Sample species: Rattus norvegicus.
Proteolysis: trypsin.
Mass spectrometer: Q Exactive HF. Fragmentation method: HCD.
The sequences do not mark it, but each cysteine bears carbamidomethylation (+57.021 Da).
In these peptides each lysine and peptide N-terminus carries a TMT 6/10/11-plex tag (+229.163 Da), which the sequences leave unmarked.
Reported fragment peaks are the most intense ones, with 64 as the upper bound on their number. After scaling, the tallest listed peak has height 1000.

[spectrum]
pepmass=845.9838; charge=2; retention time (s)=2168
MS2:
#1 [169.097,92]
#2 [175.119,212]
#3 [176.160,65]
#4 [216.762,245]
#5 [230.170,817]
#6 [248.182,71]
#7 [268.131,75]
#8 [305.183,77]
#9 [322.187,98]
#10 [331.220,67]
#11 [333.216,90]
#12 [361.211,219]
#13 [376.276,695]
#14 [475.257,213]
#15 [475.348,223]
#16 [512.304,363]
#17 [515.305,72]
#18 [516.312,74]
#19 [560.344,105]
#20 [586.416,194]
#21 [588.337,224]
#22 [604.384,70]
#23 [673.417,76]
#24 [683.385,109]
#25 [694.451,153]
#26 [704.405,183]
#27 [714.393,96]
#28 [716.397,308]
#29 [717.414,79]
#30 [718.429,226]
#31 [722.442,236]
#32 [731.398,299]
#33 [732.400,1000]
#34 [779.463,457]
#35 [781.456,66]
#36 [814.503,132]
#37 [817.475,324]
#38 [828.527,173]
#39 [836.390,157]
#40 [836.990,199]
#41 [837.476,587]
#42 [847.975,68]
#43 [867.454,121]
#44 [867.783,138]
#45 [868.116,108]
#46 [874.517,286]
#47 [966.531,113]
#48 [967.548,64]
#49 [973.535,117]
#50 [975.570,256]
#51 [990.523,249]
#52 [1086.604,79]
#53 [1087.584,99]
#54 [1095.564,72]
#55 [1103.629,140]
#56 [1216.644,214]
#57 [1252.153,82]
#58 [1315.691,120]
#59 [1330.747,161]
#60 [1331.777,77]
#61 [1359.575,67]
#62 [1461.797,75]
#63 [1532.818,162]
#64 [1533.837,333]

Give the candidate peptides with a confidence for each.
MNLQTGVNEVK
Conf.: 99%

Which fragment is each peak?
- 376.276: y1 +K
- 475.348: y2 +V
- 604.384: y3 +E
- 718.429: y4 +N
- 874.517: y6 +GV
- 975.570: y7 +T
- 1103.629: y8 +Q
- 1330.747: y10 +NL
- 361.211: b1 +M
- 475.257: b2 +N
- 588.337: b3 +L
- 716.397: b4 +Q
- 973.535: b7 +TGV
- 1087.584: b8 +N
- 1315.691: b10 +EV
- 1086.604: y8-17
- 333.216: a1
- 560.344: a3
- 837.476: precursor-17^2+
- 230.170: cleaved tag

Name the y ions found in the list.
y1, y2, y3, y4, y6, y7, y8 and y10.

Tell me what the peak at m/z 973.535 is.
That's b7 at m/z 973.535, in other words the first 7 residues (MNLQTGV), charge 1+.

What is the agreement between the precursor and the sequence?
The expected m/z is 845.9817, making the error +2.4 ppm.

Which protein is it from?
Nucleotide exchange factor SIL1 (Sil1, Q6P6S4), residues 93 to 103.